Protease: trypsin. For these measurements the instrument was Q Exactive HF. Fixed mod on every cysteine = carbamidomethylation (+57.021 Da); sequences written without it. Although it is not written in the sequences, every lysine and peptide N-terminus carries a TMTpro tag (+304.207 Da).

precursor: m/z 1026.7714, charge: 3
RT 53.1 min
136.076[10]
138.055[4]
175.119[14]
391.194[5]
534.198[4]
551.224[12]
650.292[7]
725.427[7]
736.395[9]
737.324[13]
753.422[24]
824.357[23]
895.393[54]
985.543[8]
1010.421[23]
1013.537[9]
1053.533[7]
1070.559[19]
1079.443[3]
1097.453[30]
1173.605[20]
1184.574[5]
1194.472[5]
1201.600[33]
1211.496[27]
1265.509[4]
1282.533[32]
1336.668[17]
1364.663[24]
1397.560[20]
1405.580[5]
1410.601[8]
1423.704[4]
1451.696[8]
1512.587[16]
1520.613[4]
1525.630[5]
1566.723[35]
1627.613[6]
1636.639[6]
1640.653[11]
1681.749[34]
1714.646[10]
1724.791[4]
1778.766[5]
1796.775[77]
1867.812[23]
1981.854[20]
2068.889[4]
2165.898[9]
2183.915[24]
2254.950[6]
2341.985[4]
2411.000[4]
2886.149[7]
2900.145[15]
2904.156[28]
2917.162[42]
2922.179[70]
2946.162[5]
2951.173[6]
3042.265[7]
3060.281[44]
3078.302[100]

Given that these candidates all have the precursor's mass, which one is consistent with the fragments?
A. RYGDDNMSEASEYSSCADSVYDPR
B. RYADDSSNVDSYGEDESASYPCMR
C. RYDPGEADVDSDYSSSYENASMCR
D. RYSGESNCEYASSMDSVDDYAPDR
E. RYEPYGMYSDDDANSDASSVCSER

Answer: E
Totals of matched b and y ions: 2 for A, 2 for B, 2 for C, 2 for D and 30 for E.

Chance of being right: 99%
Fragment annotation: immonium Y 136.076 | y1 175.119 | y3 391.194 | y4-NH3 534.198 | y4 551.224 | y5 650.292 | a3 725.427 | b3-NH3 736.395 | y6 737.324 | b3 753.422 | y7 824.357 | y8 895.393 | a5 985.543 | y9 1010.421 | b5 1013.537 | b6-NH3 1053.533 | b6 1070.559 | y10-H2O 1079.443 | y10 1097.453 | a7 1173.605 | b7-NH3 1184.574 | y11-NH3 1194.472 | b7 1201.600 | y11 1211.496 | y12-NH3 1265.509 | y12 1282.533 | a8 1336.668 | b8 1364.663 | y13 1397.560 | a9 1423.704 | b9 1451.696 | y14 1512.587 | b10 1566.723 | y15 1627.613 | b11 1681.749 | y16 1714.646 | b12-H2O 1778.766 | b12 1796.775 | b13 1867.812 | b14 1981.854 | b15 2068.889 | b16-H2O 2165.898 | b16 2183.915 | b17 2254.950 | b18 2341.985 | b19-H2O 2411.000 | precursor 3078.302